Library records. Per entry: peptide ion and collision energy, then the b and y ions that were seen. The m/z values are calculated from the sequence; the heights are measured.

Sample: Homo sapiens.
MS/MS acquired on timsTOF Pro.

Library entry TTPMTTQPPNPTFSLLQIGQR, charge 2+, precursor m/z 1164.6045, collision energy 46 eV
203.103;132 b2
303.178;74 y2
360.199;144 y3
431.196;112 b4
473.283;49 y4
532.244;155 b5
601.342;155 y5
633.291;166 b6
714.426;96 y6
761.350;1000 b7
827.510;77 y7
858.403;16 b8
914.542;281 y8
955.455;128 b9
1061.610;131 y9
1069.498;115 b10
1166.551;43 b11
1259.711;87 y11
1267.599;16 b12
1373.754;109 y12
1414.667;14 b13
1470.806;69 y13
1501.699;106 b14
1567.859;191 y14
1614.783;79 b15
1695.918;47 y15

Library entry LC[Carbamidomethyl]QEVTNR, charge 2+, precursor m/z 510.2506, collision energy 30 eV
390.210;1000 y3
489.278;492 y4
618.321;663 y5
731.339;568 b6
746.379;658 y6
906.410;337 y7

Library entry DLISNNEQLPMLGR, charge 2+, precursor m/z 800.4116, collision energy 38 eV
229.118;664 b2
232.140;982 y2
429.234;1000 b4
476.265;761 y4
573.318;903 y5
686.402;903 y6
814.460;522 y7
914.421;796 b8
943.503;885 y8
1027.505;531 b9
1057.546;620 y9
1171.589;407 y10
1258.621;558 y11

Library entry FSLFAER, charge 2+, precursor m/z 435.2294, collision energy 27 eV
235.108;409 b2
348.192;303 b3
375.199;250 y3
522.267;528 y4
635.351;755 y5
722.383;1000 y6

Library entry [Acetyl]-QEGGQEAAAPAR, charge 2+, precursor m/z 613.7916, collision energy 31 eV
300.119;223 b2
357.140;391 b3
414.162;1000 b4
742.300;387 b7
813.421;625 y8
870.443;293 y9
927.464;332 y10

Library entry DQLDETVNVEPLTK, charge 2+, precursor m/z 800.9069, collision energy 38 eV
244.093;592 b2
357.177;422 b3
458.297;339 y4
472.204;422 b4
587.340;546 y5
601.246;303 b5
686.408;862 y6
702.294;399 b6
800.451;1000 y7
801.362;216 b7
899.520;440 y8
1000.567;427 y9
1014.474;243 b9
1129.610;298 y10
1244.637;275 y11
1357.721;248 y12